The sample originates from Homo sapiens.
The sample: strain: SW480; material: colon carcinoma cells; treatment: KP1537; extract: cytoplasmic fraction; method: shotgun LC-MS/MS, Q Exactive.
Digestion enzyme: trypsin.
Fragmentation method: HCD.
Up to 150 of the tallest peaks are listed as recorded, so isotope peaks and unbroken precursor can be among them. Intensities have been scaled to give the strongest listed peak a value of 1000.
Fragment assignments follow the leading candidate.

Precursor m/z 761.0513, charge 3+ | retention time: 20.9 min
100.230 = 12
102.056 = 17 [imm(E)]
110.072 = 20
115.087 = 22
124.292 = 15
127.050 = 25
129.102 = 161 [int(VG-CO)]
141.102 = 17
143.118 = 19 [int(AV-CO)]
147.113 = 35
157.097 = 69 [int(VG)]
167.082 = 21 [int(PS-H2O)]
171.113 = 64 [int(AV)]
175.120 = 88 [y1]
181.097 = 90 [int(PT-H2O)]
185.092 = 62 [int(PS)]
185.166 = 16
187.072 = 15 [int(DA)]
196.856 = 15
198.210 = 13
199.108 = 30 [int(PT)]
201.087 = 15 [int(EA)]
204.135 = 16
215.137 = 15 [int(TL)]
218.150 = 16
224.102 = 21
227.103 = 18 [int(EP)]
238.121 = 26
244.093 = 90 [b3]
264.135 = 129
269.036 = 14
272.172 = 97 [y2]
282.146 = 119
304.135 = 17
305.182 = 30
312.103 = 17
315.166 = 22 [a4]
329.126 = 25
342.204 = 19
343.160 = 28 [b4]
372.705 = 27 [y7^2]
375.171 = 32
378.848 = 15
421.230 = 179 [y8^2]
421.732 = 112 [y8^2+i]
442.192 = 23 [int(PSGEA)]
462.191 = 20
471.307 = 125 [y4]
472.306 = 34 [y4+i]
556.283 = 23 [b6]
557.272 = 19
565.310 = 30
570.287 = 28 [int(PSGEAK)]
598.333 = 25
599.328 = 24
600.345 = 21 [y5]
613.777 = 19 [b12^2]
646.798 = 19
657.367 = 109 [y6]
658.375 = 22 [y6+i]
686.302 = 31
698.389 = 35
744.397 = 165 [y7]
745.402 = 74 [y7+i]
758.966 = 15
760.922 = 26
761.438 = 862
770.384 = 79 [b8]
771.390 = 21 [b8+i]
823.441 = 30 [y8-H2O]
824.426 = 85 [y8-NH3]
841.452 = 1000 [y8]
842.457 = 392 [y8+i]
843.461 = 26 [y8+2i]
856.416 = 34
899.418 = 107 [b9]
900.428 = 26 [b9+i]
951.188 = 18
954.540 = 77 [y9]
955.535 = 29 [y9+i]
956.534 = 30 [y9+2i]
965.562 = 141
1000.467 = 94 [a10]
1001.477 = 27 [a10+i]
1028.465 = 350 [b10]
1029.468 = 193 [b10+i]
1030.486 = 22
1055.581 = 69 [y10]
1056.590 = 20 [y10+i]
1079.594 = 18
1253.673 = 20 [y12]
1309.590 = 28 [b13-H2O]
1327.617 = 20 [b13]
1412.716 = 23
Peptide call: GDAVGRVDEEPTTLPSGEAKPR
Confidence: 99%
PTMs: none
Chemical formula: C95H157N29O36
Share of listed intensity explained: 69%
From protein: WASH complex subunit 2A (WASHC2A, Q641Q2)
Protein positions: 299-320
Taxon: Homo sapiens
Stretches of unproven order: G1-A3, G5-R6, V7-D8, P11-T12, A19-K20